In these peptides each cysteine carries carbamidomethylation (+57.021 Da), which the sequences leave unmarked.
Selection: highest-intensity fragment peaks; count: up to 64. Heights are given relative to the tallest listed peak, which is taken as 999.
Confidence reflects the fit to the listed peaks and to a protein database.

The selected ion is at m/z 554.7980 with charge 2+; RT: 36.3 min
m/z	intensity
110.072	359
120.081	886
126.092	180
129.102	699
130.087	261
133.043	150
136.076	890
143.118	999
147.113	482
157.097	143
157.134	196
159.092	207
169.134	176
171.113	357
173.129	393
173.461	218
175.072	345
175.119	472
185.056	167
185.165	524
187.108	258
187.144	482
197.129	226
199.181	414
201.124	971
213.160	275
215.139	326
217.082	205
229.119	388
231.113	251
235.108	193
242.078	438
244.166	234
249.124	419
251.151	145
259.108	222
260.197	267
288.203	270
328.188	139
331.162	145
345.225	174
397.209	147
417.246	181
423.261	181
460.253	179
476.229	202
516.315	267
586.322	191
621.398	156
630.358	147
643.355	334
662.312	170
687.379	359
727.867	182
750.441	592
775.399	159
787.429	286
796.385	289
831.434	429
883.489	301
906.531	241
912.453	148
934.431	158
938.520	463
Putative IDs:
- DSGVEVVYIK [99%]
Elemental formula: C50H81N11O17
Theoretical neutral mass: 1107.5812 Da
Precursor mass error: +0.2 ppm
Bonds covered: 6 of 9
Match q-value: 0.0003
Measured neutral mass: 1107.581 Da
Labelled peaks:
129.102,y1-H2O
130.087,y1-NH3
136.076,immonium Y
147.113,y1
175.072,a2
185.056,b2-H2O
242.078,b3-H2O
260.197,y2
423.261,y3
621.398,y5
750.441,y6
906.531,y8

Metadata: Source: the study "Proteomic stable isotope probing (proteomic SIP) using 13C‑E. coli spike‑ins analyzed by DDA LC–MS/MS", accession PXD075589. Protein digestion was performed with trypsin. Fragmentation: HCD; instrument: Orbitrap Fusion.